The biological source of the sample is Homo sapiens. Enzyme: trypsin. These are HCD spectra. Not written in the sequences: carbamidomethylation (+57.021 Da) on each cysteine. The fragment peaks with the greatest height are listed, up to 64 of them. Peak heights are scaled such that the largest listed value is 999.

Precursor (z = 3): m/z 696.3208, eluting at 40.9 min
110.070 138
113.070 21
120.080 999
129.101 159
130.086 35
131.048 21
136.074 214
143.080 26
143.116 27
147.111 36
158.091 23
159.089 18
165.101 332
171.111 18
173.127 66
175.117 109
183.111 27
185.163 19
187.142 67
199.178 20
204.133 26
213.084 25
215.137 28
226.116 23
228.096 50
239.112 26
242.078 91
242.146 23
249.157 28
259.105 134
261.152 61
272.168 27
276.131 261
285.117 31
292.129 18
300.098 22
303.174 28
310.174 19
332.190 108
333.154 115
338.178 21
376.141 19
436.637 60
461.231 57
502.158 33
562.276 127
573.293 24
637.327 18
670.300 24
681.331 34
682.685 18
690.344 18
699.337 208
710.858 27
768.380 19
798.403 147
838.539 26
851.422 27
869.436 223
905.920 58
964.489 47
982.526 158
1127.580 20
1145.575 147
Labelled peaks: 110.07 immonium H; 120.08 immonium F; 129.10 y1-H2O; 130.09 y1-NH3; 136.07 immonium Y; 143.12 int AV-CO; 147.11 y1; 171.11 int AV; 204.13 y2; 239.11 int HT; 259.11 b2-NH3; 261.15 y3; 276.13 b2; 292.13 int QY; 332.19 y4; 333.15 b3; 338.18 int VHT; 461.23 y5; 562.28 y6; 573.29 y11++; 637.33 y12++; 681.33 y7-H2O; 699.34 y7; 710.86 y13++; 768.38 y14++; 798.40 y8; 851.42 y9-H2O; 869.44 y9; 905.92 y17++; 982.53 y10; 1127.58 y11-H2O; 1145.58 y11
Candidates:
* FQGMSDFQYLAVHTEAGGK with an M+1 precursor (prob. 90%)
Chemical formula: C93H136N24O29S | Calculated mass: 2084.9626 Da | Bond coverage: 16 of 18 | Source protein: General transcription factor 3C polypeptide 5 (GTF3C5, Q9Y5Q8) | Position in protein: 123-141 | Stretches of unproven order: F1-Q2, M4-S5